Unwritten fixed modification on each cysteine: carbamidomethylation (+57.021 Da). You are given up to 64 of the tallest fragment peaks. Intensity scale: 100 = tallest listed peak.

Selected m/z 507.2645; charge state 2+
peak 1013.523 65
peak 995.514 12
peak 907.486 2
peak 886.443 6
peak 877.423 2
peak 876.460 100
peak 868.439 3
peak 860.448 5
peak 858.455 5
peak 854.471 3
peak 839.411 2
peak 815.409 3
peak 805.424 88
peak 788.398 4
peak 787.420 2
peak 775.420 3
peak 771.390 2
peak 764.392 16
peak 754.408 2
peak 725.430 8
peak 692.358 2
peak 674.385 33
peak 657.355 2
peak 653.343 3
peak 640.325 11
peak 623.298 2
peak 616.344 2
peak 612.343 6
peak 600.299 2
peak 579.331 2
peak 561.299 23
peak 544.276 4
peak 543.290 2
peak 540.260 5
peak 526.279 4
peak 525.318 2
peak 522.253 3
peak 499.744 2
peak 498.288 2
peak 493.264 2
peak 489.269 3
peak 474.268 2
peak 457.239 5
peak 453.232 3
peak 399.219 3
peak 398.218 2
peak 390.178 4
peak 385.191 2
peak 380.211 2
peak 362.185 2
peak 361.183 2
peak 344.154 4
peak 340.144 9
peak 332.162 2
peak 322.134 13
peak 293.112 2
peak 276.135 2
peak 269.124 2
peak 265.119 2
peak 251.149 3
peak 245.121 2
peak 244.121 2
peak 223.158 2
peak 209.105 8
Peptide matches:
1) HAMISLGER (99%)
Mods: none
Monoisotopic mass: 1012.5124 Da
Bonds covered: 7 of 8
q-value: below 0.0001
Neutral mass: 1012.514 Da
Residues whose order the peaks leave open: G7-E8
Identified fragments:
peak 1013.523 65 [parent]
peak 995.514 12 [unassigned]
peak 907.486 2 [unassigned]
peak 886.443 6 [unassigned]
peak 877.423 2 [unassigned]
peak 876.460 100 [y8]
peak 868.439 3 [unassigned]
peak 860.448 5 [unassigned]
peak 858.455 5 [y8-H2O]
peak 854.471 3 [unassigned]
peak 839.411 2 [b8]
peak 815.409 3 [unassigned]
peak 805.424 88 [y7]
peak 788.398 4 [y7-NH3]
peak 787.420 2 [y7-H2O]
peak 775.420 3 [unassigned]
peak 771.390 2 [unassigned]
peak 764.392 16 [unassigned]
peak 754.408 2 [unassigned]
peak 725.430 8 [unassigned]
peak 692.358 2 [b7-H2O]
peak 674.385 33 [y6]
peak 657.355 2 [y6-NH3]
peak 653.343 3 [b6]
peak 640.325 11 [unassigned]
peak 623.298 2 [unassigned]
peak 616.344 2 [unassigned]
peak 612.343 6 [unassigned]
peak 600.299 2 [unassigned]
peak 579.331 2 [unassigned]
peak 561.299 23 [y5]
peak 544.276 4 [y5-NH3]
peak 543.290 2 [y5-H2O]
peak 540.260 5 [b5]
peak 526.279 4 [unassigned]
peak 525.318 2 [unassigned]
peak 522.253 3 [b5-H2O]
peak 499.744 2 [unassigned]
peak 498.288 2 [unassigned]
peak 493.264 2 [unassigned]
peak 489.269 3 [unassigned]
peak 474.268 2 [y4]
peak 457.239 5 [y4-NH3]
peak 453.232 3 [b4]
peak 399.219 3 [unassigned]
peak 398.218 2 [unassigned]
peak 390.178 4 [unassigned]
peak 385.191 2 [unassigned]
peak 380.211 2 [unassigned]
peak 362.185 2 [unassigned]
peak 361.183 2 [y3]
peak 344.154 4 [y3-NH3]
peak 340.144 9 [b3]
peak 332.162 2 [int MIS]
peak 322.134 13 [b3-H2O]
peak 293.112 2 [unassigned]
peak 276.135 2 [unassigned]
peak 269.124 2 [unassigned]
peak 265.119 2 [unassigned]
peak 251.149 3 [unassigned]
peak 245.121 2 [unassigned]
peak 244.121 2 [unassigned]
peak 223.158 2 [unassigned]
peak 209.105 8 [b2]
Another precursor seems to contribute: HLFQNIDK, 2+, precursor 507.77. Ions: b2 251.149, b3 398.218, y4 489.269, b4 526.279, b5 640.325, y6 764.392

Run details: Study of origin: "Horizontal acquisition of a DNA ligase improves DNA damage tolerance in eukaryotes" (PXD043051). Sampled organism(s): Adineta vaga. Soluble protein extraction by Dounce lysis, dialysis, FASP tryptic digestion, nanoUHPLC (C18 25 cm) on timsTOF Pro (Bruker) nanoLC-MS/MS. Sample details: material: whole animal soluble protein extract. enzyme=trypsin. The mass spectrometer was timsTOF Pro.